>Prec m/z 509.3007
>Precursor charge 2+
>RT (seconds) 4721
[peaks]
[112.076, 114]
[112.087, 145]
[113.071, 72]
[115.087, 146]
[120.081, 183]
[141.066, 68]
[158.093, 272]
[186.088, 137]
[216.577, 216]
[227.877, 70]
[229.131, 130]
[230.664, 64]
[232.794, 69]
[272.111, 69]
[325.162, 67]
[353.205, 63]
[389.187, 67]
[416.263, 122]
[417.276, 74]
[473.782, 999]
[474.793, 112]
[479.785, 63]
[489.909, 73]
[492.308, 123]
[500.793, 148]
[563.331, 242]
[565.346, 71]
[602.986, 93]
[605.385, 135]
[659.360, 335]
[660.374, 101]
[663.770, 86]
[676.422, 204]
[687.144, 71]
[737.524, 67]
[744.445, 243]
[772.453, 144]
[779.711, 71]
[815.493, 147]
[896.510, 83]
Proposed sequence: NARLFGIRA
Est. probability: 99%
Modifications: none
Error: -1.1 ppm
Matched intensity: 40%
Bonds covered: 6 of 8
From protein: Large ribosomal subunit protein eL13 (RPL13, P26373)
Residues: 188-196
Protein's organism: Homo sapiens
Order not shown by the fragments: N1-A2, R8-A9
Marked peaks: 112.087 = R-NH3 immonium, 120.081 = F immonium, 158.093 = a2, 186.088 = b2, 229.131 = y2-NH3, 325.162 = b3-NH3, 416.263 = y4, 500.793 = precursor-NH3^2, 563.331 = y5, 659.360 = b6, 676.422 = y6, 772.453 = b7, 815.493 = y7-NH3

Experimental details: Organism(s): Homo sapiens. Conditions of this sample: material: peripheral blood mononuclear cells; clinical group: acute myeloid leukemia; extract: HLA-bound peptides (immunoprecipitation). Protease: none. Frag. method: HCD.